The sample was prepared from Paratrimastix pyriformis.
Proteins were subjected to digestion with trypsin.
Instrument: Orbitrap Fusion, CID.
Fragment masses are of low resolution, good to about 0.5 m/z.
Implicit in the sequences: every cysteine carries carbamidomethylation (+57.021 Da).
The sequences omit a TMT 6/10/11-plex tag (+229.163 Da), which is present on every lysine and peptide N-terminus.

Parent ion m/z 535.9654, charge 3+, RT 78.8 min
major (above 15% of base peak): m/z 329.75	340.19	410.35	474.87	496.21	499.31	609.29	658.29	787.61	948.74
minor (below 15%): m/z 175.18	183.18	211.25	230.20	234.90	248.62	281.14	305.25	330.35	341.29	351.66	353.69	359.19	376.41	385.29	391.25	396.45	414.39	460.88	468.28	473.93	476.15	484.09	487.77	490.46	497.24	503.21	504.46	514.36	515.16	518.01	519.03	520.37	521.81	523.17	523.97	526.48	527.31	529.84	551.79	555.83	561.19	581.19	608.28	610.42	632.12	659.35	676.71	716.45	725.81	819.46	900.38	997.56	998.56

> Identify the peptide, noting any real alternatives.
EHLPIEPGLTDR, firm, 99%

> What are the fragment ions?
175.18  y1
281.14  y5^2
305.25  b3^2
329.75  y6^2
353.69  b4^2
391.25  y3
410.35  b5^2
474.87  b6^2
496.21  b2
497.24  b2 M+1
499.31  y9^2
523.17  b7^2
555.83  y10^2
561.19  y5
608.28  b9^2
609.29  b3
610.42  b3 M+1
658.29  y6
659.35  y6 M+1
716.45  b11^2
819.46  b5
900.38  y8
997.56  y9
998.56  y9 M+1

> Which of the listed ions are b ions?
b2, b3, b4, b5, b6, b7, b9 and b11.